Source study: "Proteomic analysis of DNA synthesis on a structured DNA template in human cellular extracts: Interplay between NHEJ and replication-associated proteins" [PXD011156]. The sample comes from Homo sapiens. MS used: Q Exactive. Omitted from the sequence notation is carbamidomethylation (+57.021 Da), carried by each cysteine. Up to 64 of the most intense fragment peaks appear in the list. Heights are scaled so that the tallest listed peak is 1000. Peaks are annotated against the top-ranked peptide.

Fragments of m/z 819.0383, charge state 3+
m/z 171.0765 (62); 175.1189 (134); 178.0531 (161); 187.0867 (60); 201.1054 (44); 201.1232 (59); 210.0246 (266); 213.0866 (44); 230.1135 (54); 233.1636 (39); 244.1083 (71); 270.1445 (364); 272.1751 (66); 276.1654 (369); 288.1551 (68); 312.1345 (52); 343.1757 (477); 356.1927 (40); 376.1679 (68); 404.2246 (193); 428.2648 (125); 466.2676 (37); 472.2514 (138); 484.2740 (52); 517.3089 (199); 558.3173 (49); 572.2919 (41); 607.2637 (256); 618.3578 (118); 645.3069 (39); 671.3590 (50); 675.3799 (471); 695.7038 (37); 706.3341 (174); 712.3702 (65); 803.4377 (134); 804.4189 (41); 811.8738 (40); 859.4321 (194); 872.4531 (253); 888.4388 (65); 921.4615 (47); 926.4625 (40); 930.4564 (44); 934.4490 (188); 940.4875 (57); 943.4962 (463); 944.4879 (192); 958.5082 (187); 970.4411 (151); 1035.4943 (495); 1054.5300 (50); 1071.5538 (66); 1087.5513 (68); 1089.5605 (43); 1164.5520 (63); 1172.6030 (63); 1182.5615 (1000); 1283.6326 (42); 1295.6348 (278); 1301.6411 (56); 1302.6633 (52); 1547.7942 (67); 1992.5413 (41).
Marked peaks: {"175.12": "y1+", "276.17": "y2+", "404.22": "y3+", "517.31": "y4+", "618.36": "y5+", "675.38": "y6+", "803.44": "y7+", "970.44": "y8+", "288.16": "b3+", "872.45": "y8-H3PO4+", "943.50": "y9-H3PO4+", "472.25": "y9-H3PO4++", "1071.55": "y10-H3PO4+", "1172.60": "y11-H3PO4+", "1301.64": "y12-H3PO4+", "1547.79": "y14-H3PO4+", "888.44": "y16-H3PO4++", "1035.49": "y18-H3PO4++", "171.08": "b2-H2O+", "270.14": "b3-H2O+", "484.27": "b5-H3PO4+", "712.37": "b7-H3PO4+", "859.43": "b8-H3PO4+", "958.51": "b9-H3PO4+", "1087.55": "b10-H3PO4+", "201.12": "internal TV", "230.11": "internal TQ", "376.17": "internal PMF", "944.49": "y9-H3PO4+ iso1", "1302.66": "y12-H3PO4+ iso1"}
Candidate: STVLT(+79.97)PMFVETQAS(+79.97)QGTLQTR (0.95)
PTMs: phosphorylation on T5 and phosphorylation on S14 | Elemental formula: C98H165N27O40P2S | Error: +1.1 ppm | Explained intensity: 55% | Measured neutral mass: 2454.093 Da | Stretches of unproven order: S1-V3, L4-A13